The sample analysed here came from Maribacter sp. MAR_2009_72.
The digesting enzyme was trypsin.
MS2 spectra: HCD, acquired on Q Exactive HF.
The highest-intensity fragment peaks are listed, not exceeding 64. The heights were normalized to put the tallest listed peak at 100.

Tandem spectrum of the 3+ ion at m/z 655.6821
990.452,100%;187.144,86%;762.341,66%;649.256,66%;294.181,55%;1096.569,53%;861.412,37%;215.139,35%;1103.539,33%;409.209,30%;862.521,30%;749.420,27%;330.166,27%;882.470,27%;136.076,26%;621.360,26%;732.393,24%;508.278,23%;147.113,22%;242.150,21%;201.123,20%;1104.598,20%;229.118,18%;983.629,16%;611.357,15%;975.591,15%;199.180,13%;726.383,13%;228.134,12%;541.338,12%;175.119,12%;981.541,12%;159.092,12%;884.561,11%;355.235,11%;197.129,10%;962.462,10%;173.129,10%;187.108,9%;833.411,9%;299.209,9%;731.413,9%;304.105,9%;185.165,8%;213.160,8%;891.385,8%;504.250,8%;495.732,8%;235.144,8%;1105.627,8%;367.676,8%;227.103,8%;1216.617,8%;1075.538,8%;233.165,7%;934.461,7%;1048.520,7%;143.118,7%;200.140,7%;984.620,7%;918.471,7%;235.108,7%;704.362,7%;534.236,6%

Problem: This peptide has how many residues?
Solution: Residue count: 16.

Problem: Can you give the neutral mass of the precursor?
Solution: The neutral mass is 1964.024 Da, from (m/z − 1.00728) × 3.

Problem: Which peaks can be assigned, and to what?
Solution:
y1+ +K 147.11
y2+ +F 294.18
y3+ +D 409.21
y4+ +V 508.28
y5+ +L 621.36
y6+ +Q 749.42
y8+ +IL 975.59
b4+ 534.24
b5+ +D 649.26
b6+ +I 762.34
b7+ +V 861.41
b8+ +E 990.45
b8++ 495.73
b9+ +I 1103.54
b10+ +L 1216.62
y6-H2O+ 731.41
y6-NH3+ 732.39
a7+ 833.41
a8+ 962.46
a9+ 1075.54
IV-CO internal 185.17
DI-CO internal 201.12
IV internal 213.16
DI internal 229.12
LQ internal 242.15
ILQ internal 355.24

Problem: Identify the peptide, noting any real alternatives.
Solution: FRDDDIVEILQLVDFK
Certainty: very strong

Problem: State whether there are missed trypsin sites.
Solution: 1 (after R2).